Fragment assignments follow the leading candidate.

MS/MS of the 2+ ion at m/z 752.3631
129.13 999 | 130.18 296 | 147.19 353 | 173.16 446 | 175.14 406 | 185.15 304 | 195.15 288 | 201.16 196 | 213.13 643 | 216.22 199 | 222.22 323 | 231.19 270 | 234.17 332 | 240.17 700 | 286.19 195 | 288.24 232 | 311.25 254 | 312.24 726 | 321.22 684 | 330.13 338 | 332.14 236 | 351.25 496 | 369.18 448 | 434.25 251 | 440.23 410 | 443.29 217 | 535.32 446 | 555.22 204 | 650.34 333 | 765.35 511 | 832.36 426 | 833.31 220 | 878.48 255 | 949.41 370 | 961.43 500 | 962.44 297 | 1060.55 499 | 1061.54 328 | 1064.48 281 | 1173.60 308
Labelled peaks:
147.19,y1
234.17,y2
321.22,y3
434.25,y4
535.32,y5
650.34,y6
765.35,y7
878.48,y8
949.41,y9
1064.48,y10
240.17,b2
369.18,b3
440.23,b4
555.22,b5
129.13,y1-18
216.22,y2-18
222.22,b2-18
351.25,b3-18
Peptide call: (-17.03)-QKEADAIDDTLSSK (prob. 99%)
Modified residues: ammonia loss on the N-terminus
Formula: C62H102N16O27
Calculated monoisotopic mass: 1502.7100 Da
Matched intensity: 50%
Cleavages seen: 12 of 13
Species: Mus musculus

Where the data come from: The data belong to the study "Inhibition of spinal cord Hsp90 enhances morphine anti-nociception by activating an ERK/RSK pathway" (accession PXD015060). The sample analysed here came from Mus musculus. The sample: material: spinal cord lysate; extract: SDS-PAGE gel slice, in-gel trypsin digest. Spectra from Orbitrap Fusion Lumos. Fragment m/z values are accurate only to about 0.5.